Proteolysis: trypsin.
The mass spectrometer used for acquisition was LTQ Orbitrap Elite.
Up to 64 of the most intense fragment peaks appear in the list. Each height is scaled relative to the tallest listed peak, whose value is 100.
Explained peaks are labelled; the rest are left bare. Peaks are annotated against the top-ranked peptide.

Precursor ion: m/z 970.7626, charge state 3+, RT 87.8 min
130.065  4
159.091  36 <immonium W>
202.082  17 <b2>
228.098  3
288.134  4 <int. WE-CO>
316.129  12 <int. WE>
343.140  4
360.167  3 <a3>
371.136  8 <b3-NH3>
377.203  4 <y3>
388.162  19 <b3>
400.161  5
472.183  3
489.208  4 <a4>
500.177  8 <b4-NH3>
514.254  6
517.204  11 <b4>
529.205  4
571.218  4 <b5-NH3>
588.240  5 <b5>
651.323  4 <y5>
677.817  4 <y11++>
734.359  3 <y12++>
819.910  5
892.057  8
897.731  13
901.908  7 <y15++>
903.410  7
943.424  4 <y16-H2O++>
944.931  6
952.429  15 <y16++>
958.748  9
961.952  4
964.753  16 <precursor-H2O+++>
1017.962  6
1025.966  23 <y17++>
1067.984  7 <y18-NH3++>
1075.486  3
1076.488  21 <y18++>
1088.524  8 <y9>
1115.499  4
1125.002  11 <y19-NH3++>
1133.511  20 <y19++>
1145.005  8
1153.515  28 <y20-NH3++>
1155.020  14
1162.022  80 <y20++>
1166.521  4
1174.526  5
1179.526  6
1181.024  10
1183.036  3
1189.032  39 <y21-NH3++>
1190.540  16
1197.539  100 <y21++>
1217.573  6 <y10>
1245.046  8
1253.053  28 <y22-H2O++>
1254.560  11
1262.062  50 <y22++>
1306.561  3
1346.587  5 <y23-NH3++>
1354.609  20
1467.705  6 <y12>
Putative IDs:
* SNWEAGNTFTC(+45.99)SVLHEGLH(+15.99)NHHTEK (prob. 65%)
* SNWEAGNTFTC(+45.99)SVLHEGLHNH(+15.99)HTEK (prob. 5%)
Measured neutral mass: 2909.266 Da